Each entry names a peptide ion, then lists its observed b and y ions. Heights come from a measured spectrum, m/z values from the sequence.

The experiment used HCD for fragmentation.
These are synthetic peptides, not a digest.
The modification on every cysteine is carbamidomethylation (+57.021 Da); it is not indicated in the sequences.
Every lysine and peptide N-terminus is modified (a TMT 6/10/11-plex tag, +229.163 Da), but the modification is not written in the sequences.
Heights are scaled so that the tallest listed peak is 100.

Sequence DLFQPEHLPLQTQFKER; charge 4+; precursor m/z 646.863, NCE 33
175.119 ... 3 (y1)
345.197 ... 2 (b1)
458.281 ... 8 (b2)
542.649 ... 7 (y11^3+)
548.785 ... 34 (b7^2+)
583.330 ... 2 (y7^2+)
605.350 ... 22 (b3)
618.014 ... 9 (y13^3+)
688.398 ... 100 (y9^2+)
733.408 ... 20 (b4)
744.940 ... 16 (y10^2+)
813.470 ... 11 (y11^2+)
877.991 ... 2 (y12^2+)
926.518 ... 7 (y13^2+)
959.504 ... 9 (b6)
1375.790 ... 2 (y9)

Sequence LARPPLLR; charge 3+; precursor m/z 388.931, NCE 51
175.119 ... 100 (y1)
249.674 ... 2 (y4^2+)
285.700 ... 14 (b3^2+)
288.203 ... 15 (y2)
298.200 ... 2 (y5^2+)
334.226 ... 8 (b4^2+)
343.254 ... 83 (b1)
401.287 ... 12 (y3)
414.291 ... 34 (b2)
439.295 ... 6 (b6^2+)
498.340 ... 30 (y4)
570.393 ... 2 (b3)
595.393 ... 15 (y5)

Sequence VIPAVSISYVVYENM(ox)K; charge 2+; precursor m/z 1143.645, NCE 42
329.239 ... 100 (b1)
376.276 ... 12 (y1)
442.323 ... 45 (b2)
539.375 ... 3 (b3)
610.413 ... 11 (b4)
637.354 ... 2 (y3)
709.481 ... 7 (b5)
796.513 ... 6 (b6)
909.597 ... 2 (b7)
929.460 ... 1 (y5)
996.629 ... 3 (b8)
1258.761 ... 1 (b10)

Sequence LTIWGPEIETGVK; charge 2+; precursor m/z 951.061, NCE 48
343.254 ... 100 (b1)
376.276 ... 21 (y1)
444.302 ... 85 (b2)
475.344 ... 4 (y2)
532.366 ... 7 (y3)
557.386 ... 15 (b3)
633.413 ... 5 (y4)
743.465 ... 3 (b4)
762.456 ... 2 (y5)
800.487 ... 4 (b5)